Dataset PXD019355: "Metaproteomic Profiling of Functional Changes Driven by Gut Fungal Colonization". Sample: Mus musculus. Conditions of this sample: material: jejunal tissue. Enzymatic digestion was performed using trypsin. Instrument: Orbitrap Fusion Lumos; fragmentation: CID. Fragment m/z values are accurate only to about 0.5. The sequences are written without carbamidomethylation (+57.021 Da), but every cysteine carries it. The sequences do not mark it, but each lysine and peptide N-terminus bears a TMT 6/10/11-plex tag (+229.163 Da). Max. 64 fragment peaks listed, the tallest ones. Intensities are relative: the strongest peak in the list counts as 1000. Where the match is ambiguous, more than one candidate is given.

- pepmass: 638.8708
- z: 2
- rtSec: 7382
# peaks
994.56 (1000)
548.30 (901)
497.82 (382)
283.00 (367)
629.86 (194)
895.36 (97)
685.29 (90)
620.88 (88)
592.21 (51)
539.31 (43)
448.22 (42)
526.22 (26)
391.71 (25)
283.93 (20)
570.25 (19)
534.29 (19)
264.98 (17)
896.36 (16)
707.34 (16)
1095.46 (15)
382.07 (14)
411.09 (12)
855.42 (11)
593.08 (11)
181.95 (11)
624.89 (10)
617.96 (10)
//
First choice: INIDPLVTY, probability 99%
PTMs: only the fixed ones; Monoisotopic mass: 1275.7277 Da; Precursor mass error: -0.5 ppm; Intensity explained: 53%; Cleavages seen: 5 of 8; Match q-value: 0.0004; Source protein: Alcohol dehydrogenase 6A (class V) (Adh6a, E9Q5Z6); Protein positions: 341-349; Protein's organism: Mus musculus; Peptide ends: one end was not made by the enzyme; Order taken from the database: I1-I3, P5-L6
What each peak is: b(7)+ (994.56); y(2)+ (283.00); prec-H2O++ (629.86); b(6)+ (895.36); b(4)+ (685.29); y(5)+ (592.21); b(3)+ (570.25); b(6)+ isotope (896.36); y(3)+ (382.07); y(5)+ isotope (593.08); y(1)+ (181.95)